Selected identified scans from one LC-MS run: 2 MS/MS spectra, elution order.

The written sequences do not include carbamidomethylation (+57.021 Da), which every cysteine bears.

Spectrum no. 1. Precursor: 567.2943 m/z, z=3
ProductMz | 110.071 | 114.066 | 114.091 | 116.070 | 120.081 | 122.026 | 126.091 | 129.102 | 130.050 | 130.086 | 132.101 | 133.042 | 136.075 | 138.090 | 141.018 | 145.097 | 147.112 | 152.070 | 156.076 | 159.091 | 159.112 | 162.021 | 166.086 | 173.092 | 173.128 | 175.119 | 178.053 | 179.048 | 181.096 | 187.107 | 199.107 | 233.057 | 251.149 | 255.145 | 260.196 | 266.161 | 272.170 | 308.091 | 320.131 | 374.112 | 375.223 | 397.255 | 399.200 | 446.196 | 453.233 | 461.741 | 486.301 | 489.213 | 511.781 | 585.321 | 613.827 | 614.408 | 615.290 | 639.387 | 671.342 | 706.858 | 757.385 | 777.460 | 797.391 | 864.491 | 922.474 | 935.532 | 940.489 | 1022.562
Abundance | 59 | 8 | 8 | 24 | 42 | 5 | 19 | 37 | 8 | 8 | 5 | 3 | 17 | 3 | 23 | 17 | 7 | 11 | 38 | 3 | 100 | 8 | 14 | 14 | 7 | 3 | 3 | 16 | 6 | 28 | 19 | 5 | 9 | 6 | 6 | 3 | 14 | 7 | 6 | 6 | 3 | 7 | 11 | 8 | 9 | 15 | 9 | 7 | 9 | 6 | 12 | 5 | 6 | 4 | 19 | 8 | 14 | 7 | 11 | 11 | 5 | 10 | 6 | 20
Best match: SVTADGFSASYKTLPR
Estimated confidence: confident
Matched intensity: 43%
Fragment assignments: y1 at 175.119 | y2 at 272.170 | y4 at 486.301 | y6 at 777.460 | y7 at 864.491 | y8 at 935.532 | y9 at 1022.562 | y9++ at 511.781 | y10++ at 585.321 | y11++ at 613.827 | y12++ at 671.342 | y13++ at 706.858 | y14++ at 757.385 | b2 at 187.107 | y2-NH3 at 255.145 | a2 at 159.112 | internal TA-CO at 145.097 | internal TA at 173.092 | imm F at 120.081 | imm Y at 136.075

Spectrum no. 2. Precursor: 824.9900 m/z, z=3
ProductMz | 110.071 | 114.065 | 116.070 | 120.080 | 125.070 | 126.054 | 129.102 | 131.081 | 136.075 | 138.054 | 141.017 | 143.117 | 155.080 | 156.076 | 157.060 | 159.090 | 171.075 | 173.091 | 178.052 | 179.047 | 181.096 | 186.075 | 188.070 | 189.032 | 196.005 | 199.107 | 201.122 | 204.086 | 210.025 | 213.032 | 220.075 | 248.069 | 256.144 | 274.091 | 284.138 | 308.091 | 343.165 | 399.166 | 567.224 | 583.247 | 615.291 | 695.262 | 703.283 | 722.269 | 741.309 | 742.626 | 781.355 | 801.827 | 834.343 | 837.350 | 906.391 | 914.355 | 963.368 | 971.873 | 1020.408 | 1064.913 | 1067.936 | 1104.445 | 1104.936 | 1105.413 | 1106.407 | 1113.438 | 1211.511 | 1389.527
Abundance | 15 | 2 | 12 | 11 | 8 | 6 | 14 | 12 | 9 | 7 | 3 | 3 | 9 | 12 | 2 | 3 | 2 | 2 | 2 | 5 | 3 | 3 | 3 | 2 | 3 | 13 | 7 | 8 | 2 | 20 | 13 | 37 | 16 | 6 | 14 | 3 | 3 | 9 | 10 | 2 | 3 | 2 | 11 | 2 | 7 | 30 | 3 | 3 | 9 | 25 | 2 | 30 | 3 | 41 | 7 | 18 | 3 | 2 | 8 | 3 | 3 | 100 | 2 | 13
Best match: SCPWDCGEGGRCVDGRCVCW
Estimated confidence: fairly confident
Matched intensity: 55%
Fragment assignments: y6 at 837.350 | y12++ at 741.309 | y14++ at 834.343 | y15++ at 914.355 | y16++ at 971.873 | y17++ at 1064.913 | y18++ at 1113.438 | y18+++ at 742.626 | b2 at 248.069 | y16-NH3++ at 963.368 | a2 at 220.075 | internal PW-CO at 256.144 | internal PW at 284.138 | internal PWD at 399.166 | imm W at 159.090

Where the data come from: The biological source of the sample is Homo sapiens. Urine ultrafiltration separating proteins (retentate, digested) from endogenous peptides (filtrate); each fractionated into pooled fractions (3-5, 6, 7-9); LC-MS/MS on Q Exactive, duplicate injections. Conditions of this sample: material: urine; clinical group: healthy; extract: endogenous peptide fraction (ultrafiltrate); fraction: fraction 7-9; method: LC-MS/MS, Q Exactive. Ions fragmented via HCD.